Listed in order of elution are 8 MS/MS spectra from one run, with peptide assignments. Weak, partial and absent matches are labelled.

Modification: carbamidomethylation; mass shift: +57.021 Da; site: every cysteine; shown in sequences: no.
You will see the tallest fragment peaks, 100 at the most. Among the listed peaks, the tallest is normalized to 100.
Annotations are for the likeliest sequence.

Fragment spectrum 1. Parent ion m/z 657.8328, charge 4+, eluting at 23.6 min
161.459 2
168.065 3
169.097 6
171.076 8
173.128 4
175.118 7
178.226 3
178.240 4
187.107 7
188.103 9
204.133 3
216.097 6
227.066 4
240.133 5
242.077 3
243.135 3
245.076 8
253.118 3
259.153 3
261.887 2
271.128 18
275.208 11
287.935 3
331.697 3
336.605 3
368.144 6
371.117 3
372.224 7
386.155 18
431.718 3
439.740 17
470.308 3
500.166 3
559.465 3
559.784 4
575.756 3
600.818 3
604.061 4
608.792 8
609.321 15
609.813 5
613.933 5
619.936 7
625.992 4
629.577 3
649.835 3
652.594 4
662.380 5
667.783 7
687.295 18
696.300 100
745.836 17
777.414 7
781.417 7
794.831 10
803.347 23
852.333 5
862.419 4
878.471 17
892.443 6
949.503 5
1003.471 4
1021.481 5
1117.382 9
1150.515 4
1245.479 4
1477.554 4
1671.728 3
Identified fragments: y2 204.133; y4 372.224; y9 781.417; y10 878.471; y10++ 439.740; y11 949.503; y25++++ 604.061; b2 216.097; b12++ 600.818; y2-NH3 187.107; a2 188.103
Call: NTPAASTTQLKSS(ph)PSKAPPSGPAPAGK - 55%; alternatively NTPAASTTQLKSSPS(ph)KAPPSGPAPAGK - 15%; alternatively NTPAASTTQLKS(ph)SPSKAPPSGPAPAGK - 5%; alternatively NTPAAS(ph)TTQLKSSPSKAPPSGPAPAGK - 5%
These differ only in where the modification sits.

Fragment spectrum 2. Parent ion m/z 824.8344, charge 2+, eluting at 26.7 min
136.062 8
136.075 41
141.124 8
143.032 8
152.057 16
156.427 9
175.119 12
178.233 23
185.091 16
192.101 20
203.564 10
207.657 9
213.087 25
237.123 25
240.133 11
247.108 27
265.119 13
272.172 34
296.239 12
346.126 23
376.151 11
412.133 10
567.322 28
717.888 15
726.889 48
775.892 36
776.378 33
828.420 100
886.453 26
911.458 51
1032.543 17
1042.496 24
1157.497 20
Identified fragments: y1 175.119; y2 272.172; y7 828.420; b2 265.119; y8-H3PO4 911.458; y9-H3PO4 1042.496; b2-H2O 247.108; b3-H2O 376.151; a2 237.123; TED internal 346.126; Y immonium 136.075
Call: YTEDMT(ph)PTEQTPR - 99%
Elemental formula: C65H102N17O29PS | Error: +3.3 ppm | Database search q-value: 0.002

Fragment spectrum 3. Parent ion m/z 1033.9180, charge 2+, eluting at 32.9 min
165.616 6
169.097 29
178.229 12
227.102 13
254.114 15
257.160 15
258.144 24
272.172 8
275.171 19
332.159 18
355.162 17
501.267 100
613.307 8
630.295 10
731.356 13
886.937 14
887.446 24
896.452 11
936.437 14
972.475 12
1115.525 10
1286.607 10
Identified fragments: y2 275.171; y4 501.267; y6 731.356; y2-H2O 257.160; y2-NH3 258.144; y10-H3PO4 1115.525; b3-H2O 254.114; PA internal 169.097; EP internal 227.102; PAY internal 332.159; PEQ internal 355.162
Call: SSPAYCTSSS(ph)DITEPEQK - 25%; alternatively SSPAYCTSS(ph)SDITEPEQK - 20%; alternatively SS(ph)PAYCTSSSDITEPEQK - 5%; alternatively SSPAYCTS(ph)SSDITEPEQK - 5%
These differ only in where the modification sits.

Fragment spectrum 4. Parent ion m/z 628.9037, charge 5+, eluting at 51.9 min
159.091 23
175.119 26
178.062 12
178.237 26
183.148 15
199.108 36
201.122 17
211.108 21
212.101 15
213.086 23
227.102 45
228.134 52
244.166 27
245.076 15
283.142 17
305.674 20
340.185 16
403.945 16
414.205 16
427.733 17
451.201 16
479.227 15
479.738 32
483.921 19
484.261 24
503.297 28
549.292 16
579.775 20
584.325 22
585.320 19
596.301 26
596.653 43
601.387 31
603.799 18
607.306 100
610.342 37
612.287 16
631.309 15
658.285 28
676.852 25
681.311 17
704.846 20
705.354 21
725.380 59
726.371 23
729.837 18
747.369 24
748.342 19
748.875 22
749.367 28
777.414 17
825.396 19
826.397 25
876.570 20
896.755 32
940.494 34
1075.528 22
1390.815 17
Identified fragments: y1 175.119; y5 610.342; y5++ 305.674; y8 940.494; y12++ 676.852; y13++ 725.380; y13+++ 483.921; b2 228.134; b7 825.396; b2-NH3 211.108; b10-H2O++ 596.301; PGQ internal 283.142; PEI internal 340.185
Call: VQPEIEELDRS(ph)PSMPGQQVSDKHQLGR - 70%; alternatively VQPEIEELDRSPS(ph)MPGQQVSDKHQLGR - 20%
These differ only in where the modification sits.

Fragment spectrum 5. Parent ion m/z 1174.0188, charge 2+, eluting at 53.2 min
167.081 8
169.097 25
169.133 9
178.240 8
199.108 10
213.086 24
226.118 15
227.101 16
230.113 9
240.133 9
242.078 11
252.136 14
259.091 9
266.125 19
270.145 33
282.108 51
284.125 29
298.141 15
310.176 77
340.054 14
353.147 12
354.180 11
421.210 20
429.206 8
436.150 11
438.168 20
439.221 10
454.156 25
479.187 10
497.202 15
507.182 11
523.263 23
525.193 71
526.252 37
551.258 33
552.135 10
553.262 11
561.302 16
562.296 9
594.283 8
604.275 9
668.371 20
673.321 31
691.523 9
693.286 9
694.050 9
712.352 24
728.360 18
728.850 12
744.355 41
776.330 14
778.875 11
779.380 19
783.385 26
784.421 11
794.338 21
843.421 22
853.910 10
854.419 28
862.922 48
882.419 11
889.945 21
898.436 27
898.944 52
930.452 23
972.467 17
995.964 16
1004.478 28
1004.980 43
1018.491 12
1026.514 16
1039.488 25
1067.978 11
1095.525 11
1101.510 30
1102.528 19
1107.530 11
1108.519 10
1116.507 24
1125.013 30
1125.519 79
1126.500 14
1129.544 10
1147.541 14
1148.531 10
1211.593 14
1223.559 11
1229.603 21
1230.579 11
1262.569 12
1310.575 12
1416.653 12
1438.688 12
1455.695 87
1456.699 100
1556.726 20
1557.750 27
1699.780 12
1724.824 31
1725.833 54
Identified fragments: y6 668.371; y10 1026.514; b2 266.125; b4 438.168; b5 551.258; b9 1039.488; y11-H3PO4 1095.525; y14-H3PO4 1438.688; b7-NH3 794.338; a5 523.263; prec-H3PO4++ 1125.013; prec-H3PO4++ isotope 1125.519
Call: HQDGLPYIDDS(ph)PSSSPHLSSK - 75%; alternatively HQDGLPY(ph)IDDSPSSSPHLSSK - 5%
These differ only in where the modification sits.

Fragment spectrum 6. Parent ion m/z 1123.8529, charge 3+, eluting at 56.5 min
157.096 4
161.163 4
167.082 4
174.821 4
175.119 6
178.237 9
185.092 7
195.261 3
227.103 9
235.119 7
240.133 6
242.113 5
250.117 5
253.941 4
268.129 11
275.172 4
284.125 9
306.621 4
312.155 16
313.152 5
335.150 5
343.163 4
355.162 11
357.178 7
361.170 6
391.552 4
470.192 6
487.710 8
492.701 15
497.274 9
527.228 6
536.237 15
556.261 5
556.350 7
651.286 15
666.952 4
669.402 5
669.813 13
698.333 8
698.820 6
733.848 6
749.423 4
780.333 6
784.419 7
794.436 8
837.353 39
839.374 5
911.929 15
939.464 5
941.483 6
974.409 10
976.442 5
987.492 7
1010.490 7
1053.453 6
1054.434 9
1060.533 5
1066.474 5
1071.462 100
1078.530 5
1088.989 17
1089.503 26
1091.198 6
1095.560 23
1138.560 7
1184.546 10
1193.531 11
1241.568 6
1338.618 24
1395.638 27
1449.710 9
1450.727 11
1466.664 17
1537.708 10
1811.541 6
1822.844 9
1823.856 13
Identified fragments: y1 175.119; y2 335.150; y6 651.286; y7 780.333; y8 837.353; y9 974.409; y9++ 487.710; y10 1071.462; y10++ 536.237; y11 1184.546; y12 1241.568; y13 1338.618; y13++ 669.813; y14 1395.638; y14++ 698.333; y15 1466.664; y15++ 733.848; y16 1537.708; y19 1822.844; y19++ 911.929; y23++ 1088.989; b10 1078.530; b11 1193.531; y10-H2O 1053.453; y10-NH3 1054.434; y10-H2O++ 527.228; b3-H3PO4 312.155; b5-H3PO4 497.274; b8-H3PO4 794.436; b11-H3PO4 1095.560; b15-H3PO4 1449.710; prec-H3PO4+++ 1091.198; PS-CO internal 157.096; PS-H2O internal 167.082; PS internal 185.092; PE internal 227.103; PH internal 235.119; GPS internal 242.113; PEG internal 284.125; GAPS internal 313.152; PEGA internal 355.162; APST internal 357.178; y19 isotope 1823.856
Call: S(ph)LEKGPSLSVDPEGAPSTAAGPGLPHGEGSTACR - 65%; alternatively SLEKGPS(ph)LSVDPEGAPSTAAGPGLPHGEGSTACR - 20%; alternatively SLEKGPSLS(ph)VDPEGAPSTAAGPGLPHGEGSTACR - 15%
These differ only in where the modification sits.

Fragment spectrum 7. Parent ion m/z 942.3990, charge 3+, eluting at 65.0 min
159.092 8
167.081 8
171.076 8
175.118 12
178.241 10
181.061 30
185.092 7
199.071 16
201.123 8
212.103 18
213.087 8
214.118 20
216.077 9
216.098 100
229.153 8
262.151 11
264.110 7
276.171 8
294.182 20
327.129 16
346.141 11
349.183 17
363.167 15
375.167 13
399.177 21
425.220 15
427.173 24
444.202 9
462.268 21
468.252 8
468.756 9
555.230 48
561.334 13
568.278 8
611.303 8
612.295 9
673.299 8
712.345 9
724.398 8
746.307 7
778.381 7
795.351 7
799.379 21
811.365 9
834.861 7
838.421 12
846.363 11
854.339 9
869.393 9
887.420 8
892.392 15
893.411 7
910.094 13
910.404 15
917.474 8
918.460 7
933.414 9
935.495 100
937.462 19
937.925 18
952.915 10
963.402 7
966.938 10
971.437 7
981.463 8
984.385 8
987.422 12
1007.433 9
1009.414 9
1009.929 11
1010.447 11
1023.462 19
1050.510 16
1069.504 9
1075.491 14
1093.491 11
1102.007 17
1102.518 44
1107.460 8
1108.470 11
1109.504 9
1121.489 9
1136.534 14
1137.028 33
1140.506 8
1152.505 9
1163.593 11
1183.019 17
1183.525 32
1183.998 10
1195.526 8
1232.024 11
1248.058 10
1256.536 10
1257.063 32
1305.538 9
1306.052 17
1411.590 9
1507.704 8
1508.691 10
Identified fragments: y2 294.182; y3 425.220; y4 611.303; y5 712.345; y6 799.379; y8 1023.462; y9 1152.505; y20++ 1232.024; y21++ 1305.538; b2 216.098; b3 363.167; y2-H2O 276.171; y15-H2O++ 963.402; y16-H3PO4++ 966.938; y16-NH3++ 1007.433; y20-H3PO4++ 1183.019; y21-H3PO4++ 1256.536; b2-NH3 199.071; b3-NH3 346.141; b10-H3PO4 1107.460; STW internal 375.167; W immonium 159.092; y20-H3PO4++ isotope 1183.525
Call: SQFSESESRS(ph)PLEEESHSTWMFK - 70%; alternatively SQFSESES(ph)RSPLEEESHSTWMFK - 15%; alternatively SQFSES(ph)ESRSPLEEESHSTWMFK - 5%
These differ only in where the modification sits.

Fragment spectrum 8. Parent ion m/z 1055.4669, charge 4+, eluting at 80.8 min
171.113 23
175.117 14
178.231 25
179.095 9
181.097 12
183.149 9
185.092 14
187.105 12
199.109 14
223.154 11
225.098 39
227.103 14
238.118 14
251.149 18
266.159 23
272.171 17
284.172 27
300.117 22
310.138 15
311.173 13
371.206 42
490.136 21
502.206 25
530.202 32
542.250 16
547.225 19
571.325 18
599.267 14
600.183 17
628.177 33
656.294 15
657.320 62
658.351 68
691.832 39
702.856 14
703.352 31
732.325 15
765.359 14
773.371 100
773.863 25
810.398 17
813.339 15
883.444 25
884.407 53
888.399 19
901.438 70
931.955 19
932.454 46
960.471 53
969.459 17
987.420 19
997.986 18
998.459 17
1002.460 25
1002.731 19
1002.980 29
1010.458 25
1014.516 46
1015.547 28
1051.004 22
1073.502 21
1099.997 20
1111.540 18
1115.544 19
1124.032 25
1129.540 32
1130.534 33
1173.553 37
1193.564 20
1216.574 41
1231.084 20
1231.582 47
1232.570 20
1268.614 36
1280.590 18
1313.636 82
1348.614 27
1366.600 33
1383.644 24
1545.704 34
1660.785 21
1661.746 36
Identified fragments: y2 284.172; y3 371.206; y5 571.325; y6 658.351; y7 773.371; y8 901.438; y9 1014.516; y10 1129.540; y11 1216.574; y12 1313.636; y12++ 657.320; b13 1383.644; b17++ 932.454; b23++ 1231.084; y2-H2O 266.159; y8-H2O 883.444; y8-NH3 884.407; y10-H2O 1111.540; y13-H3PO4++ 691.832; y14-H3PO4 1545.704; y14-H2O++ 813.339; b4-H2O 490.136; b5-H3PO4 547.225; b5-NH3 628.177; b11-H3PO4 1073.502; b13-NH3 1366.600; LG internal 171.113; PT-H2O internal 181.097; PS internal 185.092; PT internal 199.109; LH-CO internal 223.154; SH internal 225.098; LH internal 251.149; PSD internal 300.117; PTEVD internal 542.250; y10 isotope 1130.534; b23++ isotope 1231.582
Call: QS(ph)PDHPTLGASVLHITENGPTEVDYS(ph)PSDIQDSSLSHK - 85%
Elemental formula: C173H270N48O71P2 | Error: -2.0 ppm

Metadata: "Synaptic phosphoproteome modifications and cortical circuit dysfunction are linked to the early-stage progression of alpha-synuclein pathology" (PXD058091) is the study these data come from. Source species: Mus musculus. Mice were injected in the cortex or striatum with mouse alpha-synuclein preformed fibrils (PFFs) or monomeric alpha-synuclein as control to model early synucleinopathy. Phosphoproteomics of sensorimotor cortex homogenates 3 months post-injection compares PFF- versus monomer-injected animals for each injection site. Cortex homogenized in ammonium bicarbonate with inhibitors, acetone precipitated, reduced/alkylated (iodoethanol), barocycler trypsin digestion, C18 desalting, PolyMAC phosphopeptide enrichment; nanoLC C18 160-min gradient, Orbitrap Fusion Lumos DDA HCD. Recorded for this sample: strain: C57; material: sensorimotor cortex homogenate; treatment: alpha-synuclein preformed fibrils; time: 3 months post-injection; extract: phosphopeptide enrichment (PolyMAC). Enzymatic digestion was performed using trypsin. Recorded with HCD fragmentation (instrument: Orbitrap Fusion Lumos).